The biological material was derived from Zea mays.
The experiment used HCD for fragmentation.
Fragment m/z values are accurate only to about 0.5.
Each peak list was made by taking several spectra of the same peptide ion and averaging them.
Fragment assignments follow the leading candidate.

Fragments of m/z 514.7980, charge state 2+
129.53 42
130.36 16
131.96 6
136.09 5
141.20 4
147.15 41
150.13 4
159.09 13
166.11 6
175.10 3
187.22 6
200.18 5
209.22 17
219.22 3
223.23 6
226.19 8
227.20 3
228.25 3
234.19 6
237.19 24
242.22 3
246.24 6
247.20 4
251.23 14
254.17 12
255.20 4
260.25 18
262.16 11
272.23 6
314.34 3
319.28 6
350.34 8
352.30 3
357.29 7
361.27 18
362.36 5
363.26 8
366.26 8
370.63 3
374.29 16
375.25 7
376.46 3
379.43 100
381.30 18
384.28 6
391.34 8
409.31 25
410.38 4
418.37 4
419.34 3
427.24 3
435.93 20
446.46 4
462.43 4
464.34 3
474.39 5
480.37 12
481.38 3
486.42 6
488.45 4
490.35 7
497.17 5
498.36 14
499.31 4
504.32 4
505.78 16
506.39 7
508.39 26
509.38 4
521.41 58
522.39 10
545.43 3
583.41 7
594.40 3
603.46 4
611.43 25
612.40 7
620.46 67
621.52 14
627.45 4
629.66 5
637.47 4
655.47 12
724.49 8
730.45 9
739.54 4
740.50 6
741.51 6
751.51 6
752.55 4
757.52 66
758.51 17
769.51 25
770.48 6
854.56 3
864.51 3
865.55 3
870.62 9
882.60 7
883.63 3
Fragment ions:
  147.15 y1
  260.25 y2
  374.29 y3
  521.41 y4
  620.46 y5
  757.52 y6
  379.43 y6++
  870.62 y7
  435.93 y7++
  159.09 b2
  272.23 b3
  409.31 b4
  508.39 b5
  655.47 b6
  769.51 b7
  882.60 b8
  242.22 y2-H2O
  357.29 y3-NH3
  504.32 y4-NH3
  603.46 y5-NH3
  740.50 y6-NH3
  141.20 b2-H2O
  254.17 b3-H2O
  391.34 b4-H2O
  490.35 b5-H2O
  637.47 b6-H2O
  751.51 b7-H2O
  864.51 b8-H2O
  865.55 b8-NH3
  381.30 a4
  480.37 a5
  505.78 precursor-H2O++
  410.38 b4 isotope
  509.38 b5 isotope
  522.39 y4 isotope
  621.52 y5 isotope
  758.51 y6 isotope
  770.48 b7 isotope
  883.63 b8 isotope
Peptide call: GTIHVFNLK
Estimated probability: 0.99
Elemental formula: C48H77N13O12
Monoisotopic mass: 1027.5815 Da